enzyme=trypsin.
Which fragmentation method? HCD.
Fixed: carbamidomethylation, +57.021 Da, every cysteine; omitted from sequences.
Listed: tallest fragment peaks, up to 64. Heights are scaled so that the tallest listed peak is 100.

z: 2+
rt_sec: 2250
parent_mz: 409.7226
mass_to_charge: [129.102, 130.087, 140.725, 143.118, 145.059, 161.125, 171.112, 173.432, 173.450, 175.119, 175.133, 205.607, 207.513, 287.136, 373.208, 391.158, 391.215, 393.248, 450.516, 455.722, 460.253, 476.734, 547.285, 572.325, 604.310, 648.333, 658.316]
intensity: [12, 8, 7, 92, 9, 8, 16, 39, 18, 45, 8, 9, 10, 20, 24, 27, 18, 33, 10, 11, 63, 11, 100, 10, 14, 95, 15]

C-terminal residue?
R, that is, arginine.

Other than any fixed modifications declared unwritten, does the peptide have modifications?
No, none.

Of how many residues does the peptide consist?
8 residues long.

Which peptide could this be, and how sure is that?
GLTSGVER
Estimated confidence: 99%

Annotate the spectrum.
- 175.119: y(1)
- 460.253: y(4)
- 547.285: y(5)
- 648.333: y(6)
- 171.112: b(2)
- 287.136: y(2)-NH3
- 143.118: a(2)
- 145.059: int(SG)

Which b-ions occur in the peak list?
b2.

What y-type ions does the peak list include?
y1, y4, y5 and y6.